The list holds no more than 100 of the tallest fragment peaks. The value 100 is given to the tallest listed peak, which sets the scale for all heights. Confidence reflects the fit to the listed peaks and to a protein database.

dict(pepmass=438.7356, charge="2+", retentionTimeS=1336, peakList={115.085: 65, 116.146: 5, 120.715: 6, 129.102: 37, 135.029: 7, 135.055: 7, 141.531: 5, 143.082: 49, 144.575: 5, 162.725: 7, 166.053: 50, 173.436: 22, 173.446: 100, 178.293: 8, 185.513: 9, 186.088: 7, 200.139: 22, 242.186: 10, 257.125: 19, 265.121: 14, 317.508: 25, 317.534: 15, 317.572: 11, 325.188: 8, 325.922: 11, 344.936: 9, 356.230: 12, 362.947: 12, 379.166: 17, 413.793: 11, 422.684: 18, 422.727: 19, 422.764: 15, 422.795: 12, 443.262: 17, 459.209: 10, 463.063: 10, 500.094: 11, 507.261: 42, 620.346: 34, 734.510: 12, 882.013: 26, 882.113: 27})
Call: AANLKNVM(ox) - confident, 99%
Modified residues: oxidation on M8
Chemical formula: C36H65N11O12S
Calculated monoisotopic mass: 875.4535 Da
Share of listed intensity explained: 38%
Backbone bonds with an ion: 6 of 7
Protein: E3 ubiquitin-protein ligase UBR5 (UBR5, O95071)
Residues: 2105-2112
Organism: Homo sapiens
Stretches of unproven order: none
Peaks accounted for:
a2: 115.085
y1: 166.053
b2: 143.082
y4: 507.261
y5: 620.346
b3: 257.125
y4-64: 443.262
y3: 379.166
y2: 265.121
internal NLK: 356.230

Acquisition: The specimen is from Homo sapiens. Note that the peptides were measured with no protease digestion. Instrument | Orbitrap Fusion.